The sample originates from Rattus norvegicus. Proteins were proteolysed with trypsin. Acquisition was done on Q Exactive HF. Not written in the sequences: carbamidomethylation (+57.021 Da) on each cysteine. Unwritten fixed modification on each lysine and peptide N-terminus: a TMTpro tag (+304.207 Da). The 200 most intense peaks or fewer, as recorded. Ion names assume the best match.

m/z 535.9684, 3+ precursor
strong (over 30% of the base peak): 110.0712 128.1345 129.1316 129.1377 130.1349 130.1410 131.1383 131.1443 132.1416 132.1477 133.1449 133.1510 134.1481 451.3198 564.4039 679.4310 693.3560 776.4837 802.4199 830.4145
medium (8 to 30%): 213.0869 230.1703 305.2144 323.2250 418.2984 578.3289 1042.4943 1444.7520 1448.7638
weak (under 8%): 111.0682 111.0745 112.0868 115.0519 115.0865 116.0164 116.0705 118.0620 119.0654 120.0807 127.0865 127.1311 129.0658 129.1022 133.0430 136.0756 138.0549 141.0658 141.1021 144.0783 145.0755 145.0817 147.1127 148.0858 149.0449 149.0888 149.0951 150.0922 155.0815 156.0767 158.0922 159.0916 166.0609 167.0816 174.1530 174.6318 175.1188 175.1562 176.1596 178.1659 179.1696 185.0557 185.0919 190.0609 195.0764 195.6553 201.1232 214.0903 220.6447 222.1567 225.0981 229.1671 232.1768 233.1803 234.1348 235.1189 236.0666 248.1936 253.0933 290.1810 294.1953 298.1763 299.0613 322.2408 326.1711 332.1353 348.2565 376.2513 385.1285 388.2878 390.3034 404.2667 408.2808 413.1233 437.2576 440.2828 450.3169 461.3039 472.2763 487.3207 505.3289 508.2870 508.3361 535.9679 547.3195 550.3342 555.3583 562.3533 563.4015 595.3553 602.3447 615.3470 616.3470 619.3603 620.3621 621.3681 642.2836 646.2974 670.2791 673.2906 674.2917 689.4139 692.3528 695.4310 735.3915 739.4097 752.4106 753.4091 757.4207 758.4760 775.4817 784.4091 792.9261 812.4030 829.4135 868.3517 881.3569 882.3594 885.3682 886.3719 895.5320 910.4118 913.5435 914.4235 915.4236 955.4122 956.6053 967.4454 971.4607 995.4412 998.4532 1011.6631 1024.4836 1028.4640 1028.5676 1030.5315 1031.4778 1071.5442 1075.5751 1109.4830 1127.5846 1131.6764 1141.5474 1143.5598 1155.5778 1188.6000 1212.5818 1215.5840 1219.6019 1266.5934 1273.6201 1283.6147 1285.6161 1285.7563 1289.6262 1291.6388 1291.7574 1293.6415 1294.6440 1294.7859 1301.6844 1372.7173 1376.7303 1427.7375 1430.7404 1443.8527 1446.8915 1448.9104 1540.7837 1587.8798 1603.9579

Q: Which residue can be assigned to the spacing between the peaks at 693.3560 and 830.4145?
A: The distance between the peaks is 137.0585, which fits the residue mass of histidine (H), 137.0589.

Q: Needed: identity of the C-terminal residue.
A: Residue: lysine (K).

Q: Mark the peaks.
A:
imm(H): 110.0712
imm(H) isotope: 111.0745
tag reporter: 127.1311
tag reporter: 128.1345
tag reporter: 129.1316
tag reporter: 129.1377
tag reporter: 130.1349
tag reporter: 130.1410
tag reporter: 131.1383
tag reporter: 131.1443
tag reporter: 132.1416
tag reporter: 132.1477
imm(C(cam)): 133.0430
tag reporter: 133.1449
tag reporter: 133.1510
tag reporter: 134.1481
internal-PD-CO: 185.0919
internal-PD: 213.0869
internal-PD isotope: 214.0903
internal-DH-CO: 225.0981
internal-HP: 235.1189
internal-DH: 253.0933
tag ion: 305.2144
internal-PDI: 326.1711
a1: 390.3034
internal-CDH: 413.1233
b1: 418.2984
y1: 451.3198
parent^3: 535.9679
a2: 550.3342
y2: 564.4039
b2: 578.3289
y3: 679.4310
b3: 693.3560
y4-H2O: 758.4760
y4: 776.4837
a4: 802.4199
b4-H2O: 812.4030
b4: 830.4145
y5-H2O: 895.5320
y5: 913.5435
b6-H2O: 1024.4836
y6: 1028.5676
b6: 1042.4943
a7: 1127.5846
b7: 1155.5778
y7: 1188.6000

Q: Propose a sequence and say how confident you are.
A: ICDHPDIK, probability 0.99

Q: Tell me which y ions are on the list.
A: y1, y2, y3, y4, y5, y6 and y7.